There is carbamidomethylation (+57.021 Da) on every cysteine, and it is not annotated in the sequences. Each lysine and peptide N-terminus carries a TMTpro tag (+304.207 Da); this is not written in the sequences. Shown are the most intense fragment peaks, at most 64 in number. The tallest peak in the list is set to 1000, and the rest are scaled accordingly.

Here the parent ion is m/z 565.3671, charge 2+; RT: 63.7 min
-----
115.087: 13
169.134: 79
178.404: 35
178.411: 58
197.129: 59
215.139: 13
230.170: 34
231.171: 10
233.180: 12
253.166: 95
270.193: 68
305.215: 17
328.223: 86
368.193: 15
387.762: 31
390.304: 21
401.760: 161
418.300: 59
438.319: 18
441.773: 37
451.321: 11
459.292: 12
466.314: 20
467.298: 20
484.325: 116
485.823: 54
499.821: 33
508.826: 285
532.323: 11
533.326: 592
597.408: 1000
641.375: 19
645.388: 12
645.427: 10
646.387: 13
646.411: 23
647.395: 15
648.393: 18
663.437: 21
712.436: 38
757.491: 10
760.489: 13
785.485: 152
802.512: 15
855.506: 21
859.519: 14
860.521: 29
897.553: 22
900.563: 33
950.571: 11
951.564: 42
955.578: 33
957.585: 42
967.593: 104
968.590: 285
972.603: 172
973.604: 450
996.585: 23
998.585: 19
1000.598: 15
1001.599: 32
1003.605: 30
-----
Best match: IDLRPVL
Certainty: 99%
Modified residues: only the fixed ones
Theoretical neutral mass: 1128.7191 Da
Share of listed intensity explained: 54%
Protein match: Cullin-associated NEDD8-dissociated protein 1 (CAND1, Q86VP6)
Position in protein: 642-648
Annotated peaks:
-----
115.087: 13 <unassigned>
169.134: 79 <internal PV-CO>
178.404: 35 <unassigned>
178.411: 58 <unassigned>
197.129: 59 <internal PV>
215.139: 13 <unassigned>
230.170: 34 <unassigned>
231.171: 10 <y(2)>
233.180: 12 <unassigned>
253.166: 95 <unassigned>
270.193: 68 <internal LR>
305.215: 17 <intact tag>
328.223: 86 <y(3)>
368.193: 15 <unassigned>
387.762: 31 <unassigned>
390.304: 21 <a(1)>
401.760: 161 <b(4)²⁺>
418.300: 59 <b(1)>
438.319: 18 <unassigned>
441.773: 37 <b(5)-NH3²⁺>
451.321: 11 <unassigned>
459.292: 12 <unassigned>
466.314: 20 <y(4)-H2O>
467.298: 20 <y(4)-NH3>
484.325: 116 <y(4)>
485.823: 54 <unassigned>
499.821: 33 <b(6)²⁺>
508.826: 285 <unassigned>
532.323: 11 <unassigned>
533.326: 592 <b(2)>
597.408: 1000 <y(5)>
641.375: 19 <unassigned>
645.388: 12 <unassigned>
645.427: 10 <unassigned>
646.387: 13 <unassigned>
646.411: 23 <b(3)>
647.395: 15 <unassigned>
648.393: 18 <unassigned>
663.437: 21 <unassigned>
712.436: 38 <y(6)>
757.491: 10 <unassigned>
760.489: 13 <unassigned>
785.485: 152 <b(4)-NH3>
802.512: 15 <b(4)>
855.506: 21 <unassigned>
859.519: 14 <unassigned>
860.521: 29 <unassigned>
897.553: 22 <unassigned>
900.563: 33 <unassigned>
950.571: 11 <unassigned>
951.564: 42 <unassigned>
955.578: 33 <unassigned>
957.585: 42 <unassigned>
967.593: 104 <unassigned>
968.590: 285 <unassigned>
972.603: 172 <unassigned>
973.604: 450 <unassigned>
996.585: 23 <unassigned>
998.585: 19 <unassigned>
1000.598: 15 <unassigned>
1001.599: 32 <unassigned>
1003.605: 30 <unassigned>
-----

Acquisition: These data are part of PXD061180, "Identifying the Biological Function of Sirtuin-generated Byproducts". Taxon: Homo sapiens. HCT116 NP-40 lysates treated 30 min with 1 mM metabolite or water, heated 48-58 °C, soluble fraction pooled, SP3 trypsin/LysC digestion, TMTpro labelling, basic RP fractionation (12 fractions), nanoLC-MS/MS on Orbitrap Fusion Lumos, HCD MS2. Protease used: trypsin. Spectra were acquired by HCD fragmentation; the instrument was Orbitrap Fusion Lumos.